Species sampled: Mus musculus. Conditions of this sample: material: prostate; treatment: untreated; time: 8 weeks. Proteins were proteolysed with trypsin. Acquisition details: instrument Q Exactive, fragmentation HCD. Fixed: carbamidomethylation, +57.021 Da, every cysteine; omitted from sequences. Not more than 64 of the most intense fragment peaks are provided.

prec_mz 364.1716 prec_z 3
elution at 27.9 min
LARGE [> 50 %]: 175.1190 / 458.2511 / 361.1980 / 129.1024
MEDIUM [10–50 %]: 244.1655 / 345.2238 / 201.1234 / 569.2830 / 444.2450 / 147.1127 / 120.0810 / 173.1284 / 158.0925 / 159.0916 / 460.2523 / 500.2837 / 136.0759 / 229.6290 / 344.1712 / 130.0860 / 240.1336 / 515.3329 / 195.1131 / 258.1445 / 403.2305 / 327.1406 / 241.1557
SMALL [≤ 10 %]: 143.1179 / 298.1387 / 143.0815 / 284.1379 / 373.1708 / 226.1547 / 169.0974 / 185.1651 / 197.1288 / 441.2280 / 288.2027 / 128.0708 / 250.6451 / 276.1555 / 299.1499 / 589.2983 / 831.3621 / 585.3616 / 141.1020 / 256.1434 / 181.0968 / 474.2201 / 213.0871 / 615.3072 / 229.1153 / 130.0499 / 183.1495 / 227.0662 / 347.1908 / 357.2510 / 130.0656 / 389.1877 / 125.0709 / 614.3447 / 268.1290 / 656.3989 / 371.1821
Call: MKEDEPWR, probability 98%
Theoretical neutral mass: 1089.4913 Da
Matched intensity: 35%
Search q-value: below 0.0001
Protein match: Solute carrier family 12 member 2 (Slc12a2, P55012)
Protein positions: 1119-1126
Neutral mass: 1089.493 Da
Matched peaks: 158.09 (y1-NH3) | 159.09 (Imm-W) | 175.12 (y1) | 229.63 (y3(2+)) | 344.17 (y2-NH3) | 361.20 (y2) | 373.17 (internal KED) | 389.19 (b3) | 441.23 (y3-NH3) | 458.25 (y3) | 569.28 (y4-H2O) | 831.36 (y6)